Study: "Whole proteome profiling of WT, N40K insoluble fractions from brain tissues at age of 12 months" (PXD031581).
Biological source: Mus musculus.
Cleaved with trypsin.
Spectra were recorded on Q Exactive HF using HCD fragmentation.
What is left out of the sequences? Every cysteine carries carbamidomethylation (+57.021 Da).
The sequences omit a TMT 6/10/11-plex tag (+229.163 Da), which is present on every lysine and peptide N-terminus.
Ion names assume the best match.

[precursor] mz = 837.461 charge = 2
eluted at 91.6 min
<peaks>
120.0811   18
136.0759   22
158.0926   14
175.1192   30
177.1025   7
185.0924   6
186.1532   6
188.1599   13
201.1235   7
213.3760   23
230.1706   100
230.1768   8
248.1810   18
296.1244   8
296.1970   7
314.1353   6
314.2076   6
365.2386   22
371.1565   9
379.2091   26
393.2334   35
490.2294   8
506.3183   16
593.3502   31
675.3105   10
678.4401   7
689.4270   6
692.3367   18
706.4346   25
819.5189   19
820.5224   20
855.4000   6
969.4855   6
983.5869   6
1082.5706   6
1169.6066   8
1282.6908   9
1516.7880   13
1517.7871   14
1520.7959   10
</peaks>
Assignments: y1 (175.1192) | y3 (379.2091) | y6 (692.3367) | y7 (855.4000) | b1 (393.2334) | b2 (506.3183) | b3 (593.3502) | b4 (706.4346) | b5 (819.5189) | y1-NH3 (158.0926) | y6-NH3 (675.3105) | a1 (365.2386) | a4 (678.4401) | internal PS (185.0924) | internal LS (201.1235) | internal PSE-H2O (296.1244) | internal LSL-H2O (296.1970) | internal PSE (314.1353) | internal LSL (314.2076) | internal PSEG (371.1565) | imm F (120.0811) | imm Y (136.0759) | whole tag (230.1706) | b5 isotope (820.5224)
Sequences that fit:
1. YLSLLYPSEGFR - 99%
Theoretical neutral mass: 1672.9027 Da | Bonds covered: 8 of 11 | Protein match: Protein mono-ADP-ribosyltransferase PARP4 (Parp4, E9PYK3) | Location: 952-963 | Measured neutral mass: 1672.907 Da